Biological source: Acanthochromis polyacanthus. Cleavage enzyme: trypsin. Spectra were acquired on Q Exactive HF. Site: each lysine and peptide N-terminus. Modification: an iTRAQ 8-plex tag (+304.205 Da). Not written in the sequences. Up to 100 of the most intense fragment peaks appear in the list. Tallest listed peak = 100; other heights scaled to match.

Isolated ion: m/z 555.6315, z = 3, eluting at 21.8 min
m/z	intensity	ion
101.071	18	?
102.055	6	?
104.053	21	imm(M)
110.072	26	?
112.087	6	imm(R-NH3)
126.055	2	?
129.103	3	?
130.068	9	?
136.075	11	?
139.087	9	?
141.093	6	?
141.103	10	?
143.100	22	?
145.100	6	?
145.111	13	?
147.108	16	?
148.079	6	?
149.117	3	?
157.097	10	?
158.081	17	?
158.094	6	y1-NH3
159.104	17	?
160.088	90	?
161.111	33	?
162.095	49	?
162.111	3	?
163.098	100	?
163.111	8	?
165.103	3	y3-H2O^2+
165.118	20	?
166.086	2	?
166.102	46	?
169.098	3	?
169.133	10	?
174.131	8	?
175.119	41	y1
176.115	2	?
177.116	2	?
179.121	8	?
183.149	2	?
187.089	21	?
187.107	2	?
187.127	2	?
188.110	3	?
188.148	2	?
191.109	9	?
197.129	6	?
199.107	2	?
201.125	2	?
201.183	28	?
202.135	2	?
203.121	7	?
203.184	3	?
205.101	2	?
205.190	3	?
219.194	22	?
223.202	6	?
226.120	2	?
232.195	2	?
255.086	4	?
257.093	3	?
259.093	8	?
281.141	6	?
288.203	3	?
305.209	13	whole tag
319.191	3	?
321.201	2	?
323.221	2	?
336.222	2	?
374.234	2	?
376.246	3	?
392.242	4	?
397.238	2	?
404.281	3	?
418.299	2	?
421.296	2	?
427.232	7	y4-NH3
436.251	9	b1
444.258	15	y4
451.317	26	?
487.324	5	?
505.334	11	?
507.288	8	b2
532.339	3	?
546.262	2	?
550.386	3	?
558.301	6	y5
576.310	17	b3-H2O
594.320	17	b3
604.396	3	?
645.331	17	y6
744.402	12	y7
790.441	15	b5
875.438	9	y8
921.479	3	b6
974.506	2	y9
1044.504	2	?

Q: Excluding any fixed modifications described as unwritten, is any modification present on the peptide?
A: No reportable modification.

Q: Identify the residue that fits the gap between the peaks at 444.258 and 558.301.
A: gap=114.043; residue=asparagine (N); residue mass=114.043

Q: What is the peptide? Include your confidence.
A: MASPVMVSNPATR [confident]